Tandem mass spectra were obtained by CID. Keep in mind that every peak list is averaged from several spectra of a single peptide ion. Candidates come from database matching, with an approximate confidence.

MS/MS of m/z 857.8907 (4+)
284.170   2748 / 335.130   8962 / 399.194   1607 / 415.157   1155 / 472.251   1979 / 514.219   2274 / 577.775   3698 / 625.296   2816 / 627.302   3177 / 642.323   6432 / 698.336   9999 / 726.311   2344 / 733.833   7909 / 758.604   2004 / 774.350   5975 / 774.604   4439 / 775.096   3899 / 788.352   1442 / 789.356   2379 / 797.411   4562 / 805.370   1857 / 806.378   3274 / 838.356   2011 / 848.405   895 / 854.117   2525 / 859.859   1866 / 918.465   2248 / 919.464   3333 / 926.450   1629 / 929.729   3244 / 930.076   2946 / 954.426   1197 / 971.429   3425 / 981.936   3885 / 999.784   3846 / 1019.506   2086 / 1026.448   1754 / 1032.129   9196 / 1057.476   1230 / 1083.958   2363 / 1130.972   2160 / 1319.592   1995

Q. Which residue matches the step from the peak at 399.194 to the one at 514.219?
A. The gap comes to 115.025. The residue that fits is aspartate (D), residue mass 115.027.

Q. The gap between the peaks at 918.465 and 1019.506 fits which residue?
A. Gap 101.041: threonine (T), residue mass 101.048.

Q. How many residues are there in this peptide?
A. 31 amino acid residues.

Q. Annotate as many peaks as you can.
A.
284.170 → y2+
399.194 → y3+
514.219 → y4+
627.302 → y5+
698.336 → y6+
797.411 → y7+
926.450 → y8+
1057.476 → y9+
577.775 → y10++
981.936 → y18++
1083.958 → y20++
929.729 → y25+++
999.784 → y27+++
1032.129 → y28+++
774.350 → y28++++
335.130 → b3+
642.323 → b6+
805.370 → b7+
918.465 → b8+
1019.506 → b9+
1319.592 → b12+
415.157 → b4-NH3+
625.296 → b6-NH3+
788.352 → b7-NH3+
774.604 → y28++++ isotope
930.076 → y25+++ isotope

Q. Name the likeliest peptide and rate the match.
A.
1) YGNPPIYITENGM(+15.99)GDVDHGDLPMEVALDDHK | 99%